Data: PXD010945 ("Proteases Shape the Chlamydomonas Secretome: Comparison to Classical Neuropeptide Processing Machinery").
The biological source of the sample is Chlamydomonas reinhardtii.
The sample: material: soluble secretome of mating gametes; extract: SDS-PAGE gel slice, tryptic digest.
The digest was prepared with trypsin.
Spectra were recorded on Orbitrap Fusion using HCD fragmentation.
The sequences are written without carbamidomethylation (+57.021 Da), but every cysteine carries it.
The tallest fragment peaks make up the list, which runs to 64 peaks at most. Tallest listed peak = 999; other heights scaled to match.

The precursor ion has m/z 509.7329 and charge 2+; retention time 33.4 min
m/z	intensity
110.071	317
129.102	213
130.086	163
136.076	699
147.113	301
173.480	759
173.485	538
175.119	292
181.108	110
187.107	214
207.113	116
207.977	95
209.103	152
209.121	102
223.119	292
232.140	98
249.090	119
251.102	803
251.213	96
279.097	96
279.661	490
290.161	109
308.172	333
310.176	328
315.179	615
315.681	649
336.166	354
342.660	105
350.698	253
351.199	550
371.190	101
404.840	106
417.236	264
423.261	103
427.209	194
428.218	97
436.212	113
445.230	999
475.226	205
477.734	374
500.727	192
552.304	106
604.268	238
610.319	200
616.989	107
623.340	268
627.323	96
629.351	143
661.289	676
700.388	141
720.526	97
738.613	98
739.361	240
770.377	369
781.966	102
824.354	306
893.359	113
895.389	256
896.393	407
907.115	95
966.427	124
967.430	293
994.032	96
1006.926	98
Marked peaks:
* 147.113 = y1
* 310.176 = y2
* 423.261 = y3
* 552.304 = y4
* 623.340 = y5
* 770.377 = y6
* 436.212 = y7²⁺
* 249.090 = b2
* 129.102 = y1-H2O
* 130.086 = y1-NH3
* 427.209 = y7-H2O²⁺
* 477.734 = prec-CH4SO²⁺
* 500.727 = prec-H2O²⁺
* 136.076 = imm Y
Possible sequences: {"M(+15.99)TM(+15.99)AELYK": "99%"}
Modified residues: oxidation on M1 and oxidation on M3
Molecular formula: C43H71N9O15S2
Theoretical neutral mass: 1017.4511 Da
Mass error: +0.1 ppm
Backbone bonds with an ion: 7 of 7
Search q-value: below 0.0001
Source protein: Guanosine nucleotide diphosphate dissociation inhibitor (CHLRE_09g388467v5, A8J146)
Residues: 165-172
Organism: Chlamydomonas reinhardtii
Observed mass: 1017.451 Da
Another precursor seems to contribute: HAVHIAAYGEGNER/3 at m/z 508.58, with y1 175.119, b2 209.103, b3 308.172, b4 445.230, y4 475.226, y5 604.268, b6 629.351, y6 661.289, b7 700.388, y7 824.354, y8 895.389, y9 966.427